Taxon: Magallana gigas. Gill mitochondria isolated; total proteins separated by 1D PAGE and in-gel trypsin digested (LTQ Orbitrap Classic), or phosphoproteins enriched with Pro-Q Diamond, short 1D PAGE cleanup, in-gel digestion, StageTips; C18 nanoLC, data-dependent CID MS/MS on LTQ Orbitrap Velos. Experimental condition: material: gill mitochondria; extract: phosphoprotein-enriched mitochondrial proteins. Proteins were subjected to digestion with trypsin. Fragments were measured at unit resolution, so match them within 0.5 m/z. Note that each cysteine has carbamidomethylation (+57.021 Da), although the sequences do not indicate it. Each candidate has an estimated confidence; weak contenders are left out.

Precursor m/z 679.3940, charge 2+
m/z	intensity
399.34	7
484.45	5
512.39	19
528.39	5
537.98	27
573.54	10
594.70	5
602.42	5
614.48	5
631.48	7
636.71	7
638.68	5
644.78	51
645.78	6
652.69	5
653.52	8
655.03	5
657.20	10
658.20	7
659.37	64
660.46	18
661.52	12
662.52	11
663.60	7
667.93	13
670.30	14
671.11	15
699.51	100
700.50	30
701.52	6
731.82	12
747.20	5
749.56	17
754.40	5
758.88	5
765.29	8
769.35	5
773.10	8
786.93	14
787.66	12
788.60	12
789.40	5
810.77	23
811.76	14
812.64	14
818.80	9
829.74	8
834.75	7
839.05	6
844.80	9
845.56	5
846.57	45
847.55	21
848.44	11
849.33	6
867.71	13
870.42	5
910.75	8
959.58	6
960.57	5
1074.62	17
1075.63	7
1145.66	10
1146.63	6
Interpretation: VLADLFPASGIVR
Certainty: 0.99
Alternatives: none close
PTMs: none | Molecular formula: C63H104N16O17 | Calculated monoisotopic mass: 1356.7765 Da | Precursor error: -2.3 ppm | Matched intensity: 49% | Bonds covered: 6 of 12 | Source protein: Phosphodiesterase (CGI_10015032, K1Q9Q8) | Protein positions: 1597-1609 | Organism: Magallana gigas | Measured neutral mass: 1356.773 Da | Order not shown by the fragments: V1-L2, A8-R13
Assignments: [(399.34, "b4"), (484.45, "a5"), (512.39, "b5"), (537.98, "y10 2+"), (573.54, "y11 2+"), (602.42, "y6"), (631.48, "a6"), (659.37, "b6"), (660.46, "b6 13C"), (670.30, "precursor-H2O 2+"), (699.51, "y7"), (700.50, "y7 13C"), (846.57, "y8"), (847.55, "y8 13C"), (959.58, "y9"), (1074.62, "y10"), (1075.63, "y10 13C"), (1145.66, "y11"), (1146.63, "y11 13C")]